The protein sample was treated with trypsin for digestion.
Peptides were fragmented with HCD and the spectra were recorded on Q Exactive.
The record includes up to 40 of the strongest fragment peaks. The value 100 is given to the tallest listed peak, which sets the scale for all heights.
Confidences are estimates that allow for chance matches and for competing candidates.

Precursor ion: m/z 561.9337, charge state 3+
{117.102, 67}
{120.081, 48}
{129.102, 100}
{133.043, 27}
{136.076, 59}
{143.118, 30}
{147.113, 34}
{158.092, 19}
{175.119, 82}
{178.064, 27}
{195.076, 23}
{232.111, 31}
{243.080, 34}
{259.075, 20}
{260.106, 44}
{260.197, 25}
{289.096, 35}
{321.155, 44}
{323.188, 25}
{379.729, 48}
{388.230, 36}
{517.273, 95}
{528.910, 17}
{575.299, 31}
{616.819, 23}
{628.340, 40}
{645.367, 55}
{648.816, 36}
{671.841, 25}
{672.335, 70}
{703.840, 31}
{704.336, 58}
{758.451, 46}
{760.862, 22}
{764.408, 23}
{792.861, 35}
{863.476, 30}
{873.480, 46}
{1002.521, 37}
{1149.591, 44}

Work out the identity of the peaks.
175.119 [y(1)+ +R] | 388.230 [y(3)+ +NV] | 517.273 [y(4)+ +Q(deam)] | 645.367 [y(5)+ +K] | 323.188 [y(5)++] | 758.451 [y(6)+ +L] | 379.729 [y(6)++] | 873.480 [y(7)+ +D] | 1002.521 [y(8)+ +E] | 1149.591 [y(9)+ +F] | 575.299 [y(9)++] | 648.816 [y(10)++ +M(ox)] | 792.861 [y(12)++ +C(cam)Q] | 528.910 [y(12)+++] | 260.106 [b(2)+ +VC(cam)] | 158.092 [y(1)-NH3+] | 628.340 [y(5)-NH3+] | 616.819 [y(10)-CH4SO++] | 703.840 [y(11)-H2O++] | 704.336 [y(11)-NH3++] | 760.862 [y(12)-CH4SO++] | 232.111 [a(2)+] | 289.096 [C(cam)Q internal] | 120.081 [imm. F] | 133.043 [imm. C(cam)]

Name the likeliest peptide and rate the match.
  VC(cam)QM(ox)FEDLKQ(deam)NVR - fairly high